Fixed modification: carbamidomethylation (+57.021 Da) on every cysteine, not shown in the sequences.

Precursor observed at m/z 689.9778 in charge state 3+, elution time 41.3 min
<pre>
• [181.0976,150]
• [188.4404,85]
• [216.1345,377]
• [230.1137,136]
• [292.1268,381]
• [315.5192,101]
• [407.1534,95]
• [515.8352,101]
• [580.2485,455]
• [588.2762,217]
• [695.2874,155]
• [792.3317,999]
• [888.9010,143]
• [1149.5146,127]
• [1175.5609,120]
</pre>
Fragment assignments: 580.2485 [y5]; 1175.5609 [y11]; 588.2762 [y11++]; 888.9010 [y16++]; 292.1268 [b2]; 407.1534 [b3]; 695.2874 [b5]; 792.3317 [b6]; 216.1345 [internal SK]
Putative IDs:
  YQDKCPTPASKPDGTSCR, highly likely, 90%
Modifications: only the fixed ones
Monoisotopic mass: 2066.9150 Da
Intensity explained: 81%
Bond coverage: 6 of 17
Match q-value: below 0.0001
Protein: ADAM10 endopeptidase (TRIADDRAFT_19354, B3RJM6)
Residues: 556-573
Measured neutral mass: 2066.912 Da

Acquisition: Sample: Trichoplax sp. H2. The sample: material: whole animals. Enzyme: trypsin. The instrument in this experiment was Q Exactive; ions were fragmented by HCD.